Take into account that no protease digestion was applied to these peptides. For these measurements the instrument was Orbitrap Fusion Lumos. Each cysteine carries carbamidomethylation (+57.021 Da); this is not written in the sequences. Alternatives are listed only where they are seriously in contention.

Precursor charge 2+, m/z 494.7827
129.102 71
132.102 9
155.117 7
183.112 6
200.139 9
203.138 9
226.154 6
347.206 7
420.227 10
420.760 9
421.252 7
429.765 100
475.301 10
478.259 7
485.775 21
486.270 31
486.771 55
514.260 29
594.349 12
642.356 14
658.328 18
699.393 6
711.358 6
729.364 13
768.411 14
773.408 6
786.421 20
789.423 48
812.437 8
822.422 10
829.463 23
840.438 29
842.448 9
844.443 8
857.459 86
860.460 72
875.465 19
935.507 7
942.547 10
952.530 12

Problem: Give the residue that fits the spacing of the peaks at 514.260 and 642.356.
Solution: Observed difference: 128.096. Matching residue: lysine (K). Residue mass: 128.095.

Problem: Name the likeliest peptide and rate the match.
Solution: KAFKHSSAL [0.99]

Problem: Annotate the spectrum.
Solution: 132.102 (y1+); 203.138 (y2+); 514.260 (y5+); 642.356 (y6+); 789.423 (y7+); 860.460 (y8+); 200.139 (b2+); 347.206 (b3+); 475.301 (b4+); 699.393 (b6+); 786.421 (b7+); 857.459 (b8+); 842.448 (y8-H2O+); 183.112 (b2-NH3+); 594.349 (b5-H2O+); 768.411 (b7-H2O+); 840.438 (b8-NH3+); 420.227 (b8-H2O++); 829.463 (a8+); 485.775 (prec-H2O++); 486.270 (prec-NH3++)

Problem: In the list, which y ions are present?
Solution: y1, y2, y5, y6, y7 and y8.

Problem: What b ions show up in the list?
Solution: b2, b3, b4, b6, b7 and b8.